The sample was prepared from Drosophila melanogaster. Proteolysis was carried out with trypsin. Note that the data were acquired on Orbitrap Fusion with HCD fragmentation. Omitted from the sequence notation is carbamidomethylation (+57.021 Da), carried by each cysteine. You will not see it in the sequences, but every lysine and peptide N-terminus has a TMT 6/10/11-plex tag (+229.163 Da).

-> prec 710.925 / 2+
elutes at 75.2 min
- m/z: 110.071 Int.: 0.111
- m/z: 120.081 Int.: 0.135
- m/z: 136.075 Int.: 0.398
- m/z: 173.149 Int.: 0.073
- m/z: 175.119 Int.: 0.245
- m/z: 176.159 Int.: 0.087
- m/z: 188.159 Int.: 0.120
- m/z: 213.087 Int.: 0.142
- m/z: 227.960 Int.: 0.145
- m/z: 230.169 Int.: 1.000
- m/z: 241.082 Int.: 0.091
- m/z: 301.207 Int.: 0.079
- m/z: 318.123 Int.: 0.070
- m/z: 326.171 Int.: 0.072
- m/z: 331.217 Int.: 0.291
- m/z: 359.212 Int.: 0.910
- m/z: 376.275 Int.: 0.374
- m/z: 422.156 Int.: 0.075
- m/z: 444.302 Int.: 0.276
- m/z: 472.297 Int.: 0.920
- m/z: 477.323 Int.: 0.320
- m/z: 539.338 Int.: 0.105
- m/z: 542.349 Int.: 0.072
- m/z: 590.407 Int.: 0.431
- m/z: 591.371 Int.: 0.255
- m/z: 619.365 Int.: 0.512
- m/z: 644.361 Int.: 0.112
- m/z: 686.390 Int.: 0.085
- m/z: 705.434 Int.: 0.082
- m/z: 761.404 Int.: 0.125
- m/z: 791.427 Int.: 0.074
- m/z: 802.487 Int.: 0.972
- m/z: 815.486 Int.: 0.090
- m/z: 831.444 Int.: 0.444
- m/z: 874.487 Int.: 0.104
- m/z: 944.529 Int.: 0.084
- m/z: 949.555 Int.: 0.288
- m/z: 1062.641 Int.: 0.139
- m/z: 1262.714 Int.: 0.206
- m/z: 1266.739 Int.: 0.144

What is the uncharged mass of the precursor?
Applying (m/z − 1.00728) × 2 yields 1419.835 Da.

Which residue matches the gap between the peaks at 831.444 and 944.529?
A difference of 113.085 is observed; it matches leucine or isoleucine (L/I), residue mass 113.084.

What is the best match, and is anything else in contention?
ELFPDITK (99%)

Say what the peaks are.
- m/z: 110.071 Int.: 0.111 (?)
- m/z: 120.081 Int.: 0.135 (F immonium)
- m/z: 136.075 Int.: 0.398 (?)
- m/z: 173.149 Int.: 0.073 (?)
- m/z: 175.119 Int.: 0.245 (?)
- m/z: 176.159 Int.: 0.087 (?)
- m/z: 188.159 Int.: 0.120 (?)
- m/z: 213.087 Int.: 0.142 (int. PD)
- m/z: 227.960 Int.: 0.145 (?)
- m/z: 230.169 Int.: 1.000 (whole tag)
- m/z: 241.082 Int.: 0.091 (?)
- m/z: 301.207 Int.: 0.079 (?)
- m/z: 318.123 Int.: 0.070 (?)
- m/z: 326.171 Int.: 0.072 (int. PDI)
- m/z: 331.217 Int.: 0.291 (a1)
- m/z: 359.212 Int.: 0.910 (b1)
- m/z: 376.275 Int.: 0.374 (y1)
- m/z: 422.156 Int.: 0.075 (?)
- m/z: 444.302 Int.: 0.276 (a2)
- m/z: 472.297 Int.: 0.920 (b2)
- m/z: 477.323 Int.: 0.320 (y2)
- m/z: 539.338 Int.: 0.105 (?)
- m/z: 542.349 Int.: 0.072 (?)
- m/z: 590.407 Int.: 0.431 (y3)
- m/z: 591.371 Int.: 0.255 (a3)
- m/z: 619.365 Int.: 0.512 (b3)
- m/z: 644.361 Int.: 0.112 (?)
- m/z: 686.390 Int.: 0.085 (?)
- m/z: 705.434 Int.: 0.082 (y4)
- m/z: 761.404 Int.: 0.125 (?)
- m/z: 791.427 Int.: 0.074 (?)
- m/z: 802.487 Int.: 0.972 (y5)
- m/z: 815.486 Int.: 0.090 (?)
- m/z: 831.444 Int.: 0.444 (b5)
- m/z: 874.487 Int.: 0.104 (?)
- m/z: 944.529 Int.: 0.084 (b6)
- m/z: 949.555 Int.: 0.288 (y6)
- m/z: 1062.641 Int.: 0.139 (y7)
- m/z: 1262.714 Int.: 0.206 (?)
- m/z: 1266.739 Int.: 0.144 (?)

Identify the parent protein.
Uncharacterized protein, isoform B (CG18512, Q9W2Z7), residues 77 to 84; number of other genes with the same peptide: 4.